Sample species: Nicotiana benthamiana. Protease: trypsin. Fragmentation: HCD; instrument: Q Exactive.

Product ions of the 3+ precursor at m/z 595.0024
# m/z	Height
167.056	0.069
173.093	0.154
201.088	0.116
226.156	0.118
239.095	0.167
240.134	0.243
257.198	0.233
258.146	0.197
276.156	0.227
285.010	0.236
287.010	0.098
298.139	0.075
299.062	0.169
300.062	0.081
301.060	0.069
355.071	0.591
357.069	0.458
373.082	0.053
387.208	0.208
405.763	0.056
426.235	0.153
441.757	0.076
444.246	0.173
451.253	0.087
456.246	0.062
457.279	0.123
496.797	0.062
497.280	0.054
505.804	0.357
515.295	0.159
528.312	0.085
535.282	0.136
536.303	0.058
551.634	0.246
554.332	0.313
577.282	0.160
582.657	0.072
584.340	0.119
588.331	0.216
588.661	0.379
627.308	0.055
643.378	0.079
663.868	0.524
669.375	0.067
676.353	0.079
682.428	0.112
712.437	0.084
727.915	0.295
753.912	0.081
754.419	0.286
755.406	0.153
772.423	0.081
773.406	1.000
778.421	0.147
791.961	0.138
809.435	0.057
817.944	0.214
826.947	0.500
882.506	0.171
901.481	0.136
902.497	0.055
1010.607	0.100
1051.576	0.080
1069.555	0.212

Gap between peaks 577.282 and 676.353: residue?
The peaks are 99.071 apart, matching valine (V) with residue mass 99.068.

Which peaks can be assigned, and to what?
276.156 [y2] | 577.282 [y5] | 676.353 [y6] | 773.406 [y7] | 387.208 [y7²⁺] | 451.253 [y8²⁺] | 515.295 [y9²⁺] | 663.868 [y12²⁺] | 727.915 [y13²⁺] | 791.961 [y14²⁺] | 528.312 [y14³⁺] | 201.088 [b2] | 457.279 [b4] | 554.332 [b5] | 754.419 [b7] | 882.506 [b8] | 441.757 [b8²⁺] | 1010.607 [b9] | 505.804 [b9²⁺] | 258.146 [y2-H2O] | 755.406 [y7-H2O] | 496.797 [b9-H2O²⁺] | 173.093 [a2] | 226.156 [internal-KP] | 257.198 [internal-KK] | 298.139 [internal-PAE] | 426.235 [internal-KPAE]

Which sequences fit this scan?
AEKKPAEKKPVATEEK
Match probability: 99%